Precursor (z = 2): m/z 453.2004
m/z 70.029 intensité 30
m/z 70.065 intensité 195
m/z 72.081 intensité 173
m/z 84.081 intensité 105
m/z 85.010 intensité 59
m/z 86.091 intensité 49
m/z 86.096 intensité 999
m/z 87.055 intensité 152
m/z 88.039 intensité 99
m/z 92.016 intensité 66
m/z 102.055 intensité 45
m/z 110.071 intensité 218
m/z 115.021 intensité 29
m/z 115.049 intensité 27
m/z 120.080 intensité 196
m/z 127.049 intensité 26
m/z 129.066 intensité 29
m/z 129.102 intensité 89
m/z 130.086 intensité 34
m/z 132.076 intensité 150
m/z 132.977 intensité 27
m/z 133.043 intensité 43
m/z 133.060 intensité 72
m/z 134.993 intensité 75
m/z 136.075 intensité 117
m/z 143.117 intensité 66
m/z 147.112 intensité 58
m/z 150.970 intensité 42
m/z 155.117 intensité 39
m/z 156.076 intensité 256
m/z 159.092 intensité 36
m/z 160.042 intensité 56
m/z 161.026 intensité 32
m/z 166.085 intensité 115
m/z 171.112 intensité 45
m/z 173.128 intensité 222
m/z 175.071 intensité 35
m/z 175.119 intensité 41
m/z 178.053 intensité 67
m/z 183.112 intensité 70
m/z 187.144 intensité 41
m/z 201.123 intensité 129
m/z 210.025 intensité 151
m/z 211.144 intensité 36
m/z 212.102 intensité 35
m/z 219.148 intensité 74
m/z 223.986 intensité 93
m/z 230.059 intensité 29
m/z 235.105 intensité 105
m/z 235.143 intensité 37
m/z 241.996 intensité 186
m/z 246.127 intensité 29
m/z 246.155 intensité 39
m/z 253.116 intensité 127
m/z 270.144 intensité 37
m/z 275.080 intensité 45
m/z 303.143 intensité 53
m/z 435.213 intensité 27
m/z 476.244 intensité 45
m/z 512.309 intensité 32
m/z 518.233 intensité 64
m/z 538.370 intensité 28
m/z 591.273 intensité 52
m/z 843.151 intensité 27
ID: no peptide assigned

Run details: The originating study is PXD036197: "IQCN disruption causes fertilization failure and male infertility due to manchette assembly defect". The origin of the sample is Mus musculus. Protein digestion was performed with trypsin. Note that the instrument was Q Exactive HF. Fragment m/z values are singly charged equivalents where a charge could be assigned, and as recorded otherwise.